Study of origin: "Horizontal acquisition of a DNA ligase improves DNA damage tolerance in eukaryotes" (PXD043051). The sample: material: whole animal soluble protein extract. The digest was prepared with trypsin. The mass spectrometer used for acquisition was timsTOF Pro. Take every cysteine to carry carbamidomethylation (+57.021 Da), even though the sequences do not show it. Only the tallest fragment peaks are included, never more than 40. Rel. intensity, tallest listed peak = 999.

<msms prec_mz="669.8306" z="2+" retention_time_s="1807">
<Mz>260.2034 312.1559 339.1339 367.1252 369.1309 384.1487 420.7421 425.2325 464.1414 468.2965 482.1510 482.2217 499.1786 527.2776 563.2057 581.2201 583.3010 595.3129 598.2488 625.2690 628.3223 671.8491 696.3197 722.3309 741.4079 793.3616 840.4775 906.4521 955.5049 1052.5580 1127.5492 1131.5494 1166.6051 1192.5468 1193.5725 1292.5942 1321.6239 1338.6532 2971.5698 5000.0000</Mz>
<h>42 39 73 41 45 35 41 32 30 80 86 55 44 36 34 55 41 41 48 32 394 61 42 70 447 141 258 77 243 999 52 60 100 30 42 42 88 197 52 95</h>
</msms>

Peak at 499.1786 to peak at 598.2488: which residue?
The distance between the peaks is 99.0702, which fits the residue mass of valine (V), 99.0684.

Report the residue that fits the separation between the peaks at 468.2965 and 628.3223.
The gap comes to 160.0258. The residue that fits is cysteine (C) with carbamidomethylation, residue mass 160.0306.

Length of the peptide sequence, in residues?
It has 12 residues.

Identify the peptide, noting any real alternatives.
GDNPDVICHALK - 0.99

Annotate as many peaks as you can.
internal PDV (312.1559) | b4-NH3 (367.1252) | b4 (384.1487) | y7^2 (420.7421) | y4 (468.2965) | b5-NH3 (482.1510) | internal ICHA (482.2217) | b5 (499.1786) | b6-NH3 (581.2201) | b6 (598.2488) | y5 (628.3223) | internal PDVICH (722.3309) | y6 (741.4079) | y7 (840.4775) | y8 (955.5049) | y9 (1052.5580) | y10 (1166.6051) | b11 (1192.5468) | parent (1338.6532)